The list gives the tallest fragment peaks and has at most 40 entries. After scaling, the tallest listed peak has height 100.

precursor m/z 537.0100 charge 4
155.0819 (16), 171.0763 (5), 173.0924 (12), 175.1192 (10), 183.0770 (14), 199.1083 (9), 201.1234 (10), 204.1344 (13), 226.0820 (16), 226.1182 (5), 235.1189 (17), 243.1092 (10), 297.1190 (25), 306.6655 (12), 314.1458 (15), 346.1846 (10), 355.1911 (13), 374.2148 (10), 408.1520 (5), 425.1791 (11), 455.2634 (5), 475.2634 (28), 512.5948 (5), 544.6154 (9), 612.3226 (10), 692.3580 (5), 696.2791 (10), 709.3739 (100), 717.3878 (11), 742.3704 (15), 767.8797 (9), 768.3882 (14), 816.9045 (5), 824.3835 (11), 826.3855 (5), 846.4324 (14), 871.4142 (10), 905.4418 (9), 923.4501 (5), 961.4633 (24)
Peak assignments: 175.12: y1+ +R, 374.21: y3+ +AQ, 475.26: y4+ +T, 612.32: y5+ +H, 306.67: y5++, 709.37: y6+ +P, 355.19: y6++, 767.88: y13++, 544.62: y14+++ +P, 346.18: y6-H2O++, 183.08: b2-H2O+, 297.12: b3-H2O+, 425.18: b4-H2O+, 173.09: a2+, 235.12: internal PH, 243.11: internal NQ, 314.15: internal ANQ, 768.39: y13++ iso1
Best match: EANQAPPEEQDKVPHTAQR, probability 90%
Monoisotopic mass: 2144.0247 Da | Precursor error: -6.4 ppm | Protein match: Alpha-N-acetylgalactosaminide alpha-2,6-sialyltransferase 1 (ST6GALNAC1, Q9NSC7) | Position in protein: 103-121 | Measured neutral mass: 2144.011 Da | Order not fixed by the main ion series: E1-A5, P7-V13, A17-Q18

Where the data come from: The sample derives from Homo sapiens. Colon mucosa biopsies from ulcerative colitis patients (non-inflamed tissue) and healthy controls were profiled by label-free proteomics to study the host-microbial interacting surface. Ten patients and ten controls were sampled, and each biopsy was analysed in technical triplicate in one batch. The digestion used trypsin. Fragmented using HCD.